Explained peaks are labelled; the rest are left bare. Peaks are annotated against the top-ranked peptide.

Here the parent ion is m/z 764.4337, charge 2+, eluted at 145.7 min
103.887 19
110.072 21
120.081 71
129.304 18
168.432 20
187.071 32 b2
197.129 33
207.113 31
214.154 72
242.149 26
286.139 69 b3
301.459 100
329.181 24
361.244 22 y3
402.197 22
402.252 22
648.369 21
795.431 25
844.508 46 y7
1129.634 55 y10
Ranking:
* GEVLGDILQLETLK | probable, 90%
Mods: none
Molecular formula: C68H118N16O23
Calculated mass: 1526.8556 Da
Matched intensity: 30%
Bonds covered: 5 of 13
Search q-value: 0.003
Precursor neutral mass: 1526.853 Da
Order not shown by the fragments: G1-E2, G5-I7, L8-E11, T12-K14

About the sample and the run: The sample under study is from Sus scrofa domesticus. Proteins were subjected to digestion with trypsin. Instrument and fragmentation method: Q Exactive HF, HCD.